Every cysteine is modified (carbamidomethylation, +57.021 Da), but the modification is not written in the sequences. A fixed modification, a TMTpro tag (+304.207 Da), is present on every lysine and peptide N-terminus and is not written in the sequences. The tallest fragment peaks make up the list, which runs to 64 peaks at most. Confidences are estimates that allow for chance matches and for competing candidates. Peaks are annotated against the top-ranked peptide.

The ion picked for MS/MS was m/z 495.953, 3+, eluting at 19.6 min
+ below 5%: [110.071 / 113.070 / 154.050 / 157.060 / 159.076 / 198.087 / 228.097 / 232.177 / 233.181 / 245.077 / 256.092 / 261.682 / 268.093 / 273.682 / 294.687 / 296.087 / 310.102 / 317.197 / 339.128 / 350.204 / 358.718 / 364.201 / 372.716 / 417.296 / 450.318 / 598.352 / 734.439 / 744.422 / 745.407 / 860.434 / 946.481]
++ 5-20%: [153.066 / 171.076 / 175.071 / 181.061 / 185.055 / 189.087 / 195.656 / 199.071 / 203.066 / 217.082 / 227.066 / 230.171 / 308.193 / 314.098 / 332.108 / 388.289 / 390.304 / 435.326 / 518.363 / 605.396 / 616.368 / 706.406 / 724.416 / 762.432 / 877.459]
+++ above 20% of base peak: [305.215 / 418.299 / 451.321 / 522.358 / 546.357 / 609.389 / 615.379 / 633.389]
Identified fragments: y1 +K at 451.321, y2 +A at 522.358, y2 2+ at 261.682, y3 +S at 609.389, y4 +D at 724.416, b1 +L at 418.299, b2 +Q at 546.357, b3 +S at 633.389, b4 +E at 762.432, b5 +D at 877.459, y4-H2O at 706.406, b3-H2O at 615.379, b3-NH3 at 616.368, b4-H2O at 744.422, b4-NH3 at 745.407, b5-NH3 at 860.434, b6-H2O at 946.481, a1 at 390.304, a2 at 518.363, a3 at 605.396, a4 at 734.439, SA internal at 159.076, DS-CO internal at 175.071, DS-H2O internal at 185.055, SE-CO internal at 189.087, SE-H2O internal at 199.071, DS internal at 203.066, SE internal at 217.082, ED-H2O internal at 227.066, ED internal at 245.077, SED-H2O internal at 314.098, SED internal at 332.108, tag ion at 305.215
Top hit: LQSEDSAK (prob. 0.99)
Bonds covered: 7 of 7 | From protein: Tyrosine-protein kinase BAZ1B (BAZ1B, Q9UIG0) | Position in protein: 1122-1129 | Precursor neutral mass: 1484.837 Da | Order taken from the database: none

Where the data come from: The sample is from Homo sapiens. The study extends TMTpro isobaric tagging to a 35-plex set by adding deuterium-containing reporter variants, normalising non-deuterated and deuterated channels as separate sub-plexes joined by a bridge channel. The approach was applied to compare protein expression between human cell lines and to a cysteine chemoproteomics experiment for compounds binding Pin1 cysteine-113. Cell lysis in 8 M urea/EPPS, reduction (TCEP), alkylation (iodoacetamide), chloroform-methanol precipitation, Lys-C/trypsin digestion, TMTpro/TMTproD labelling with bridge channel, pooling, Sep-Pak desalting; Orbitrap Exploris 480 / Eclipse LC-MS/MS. Sample details: material: cells. For digestion, trypsin was used. Tandem mass spectra were obtained by HCD.